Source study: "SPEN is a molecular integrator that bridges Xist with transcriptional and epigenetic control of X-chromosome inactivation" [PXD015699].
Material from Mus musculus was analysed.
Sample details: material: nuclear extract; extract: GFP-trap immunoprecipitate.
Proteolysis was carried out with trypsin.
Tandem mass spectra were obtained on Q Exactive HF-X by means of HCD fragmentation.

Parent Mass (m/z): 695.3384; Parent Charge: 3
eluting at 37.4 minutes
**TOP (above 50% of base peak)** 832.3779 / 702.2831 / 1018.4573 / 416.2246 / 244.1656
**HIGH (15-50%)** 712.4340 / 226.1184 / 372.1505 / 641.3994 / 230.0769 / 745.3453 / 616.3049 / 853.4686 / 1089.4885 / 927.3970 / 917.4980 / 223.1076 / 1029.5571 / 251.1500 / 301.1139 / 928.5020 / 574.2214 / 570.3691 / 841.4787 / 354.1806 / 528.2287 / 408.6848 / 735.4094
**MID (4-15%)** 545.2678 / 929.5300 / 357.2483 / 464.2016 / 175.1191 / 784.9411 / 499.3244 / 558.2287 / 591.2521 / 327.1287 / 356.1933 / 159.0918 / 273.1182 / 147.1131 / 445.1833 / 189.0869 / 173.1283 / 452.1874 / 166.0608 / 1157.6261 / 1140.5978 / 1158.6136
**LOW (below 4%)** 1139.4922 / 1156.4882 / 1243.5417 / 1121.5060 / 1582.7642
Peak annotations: 147.1131 y1 +K | 244.1656 y2 +P | 357.2483 y3 +L | 499.3244 y5 +AA | 570.3691 y6 +A | 641.3994 y7 +A | 712.4340 y8 +A | 841.4787 y9 +E | 928.5020 y10 +S | 1029.5571 y11 +T | 1157.6261 y12 +Q | 445.1833 b4 | 574.2214 b5 +E | 702.2831 b6 +Q | 927.3970 b8 +PQ | 464.2016 b8++ | 528.2287 b9++ +Q | 1156.4882 b10 +T | 1243.5417 b11 +S | 1140.5978 y12-NH3 | 223.1076 a2 | 452.1874 internal-GHEQ
Shortlist: {"SYGHEQPQQTSEAAAAALPK": 0.99}
Chemical formula: C89H138N26O32 | Error: -1.8 ppm | Explained intensity: 39% | Backbone bonds with an ion: 14 of 19 | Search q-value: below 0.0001 | Observed mass: 2082.993 Da
Likely also present: GGDAAWSEAEPGSR, 2+, precursor 695.31. Ions: 175.1191 y1 | 230.0769 b3 | 301.1139 b4 | 372.1505 b5 | 416.2246 y4 | 545.2678 y5 | 558.2287 b6 | 616.3049 y6 | 745.3453 y7 | 832.3779 y8 | 1018.4573 y9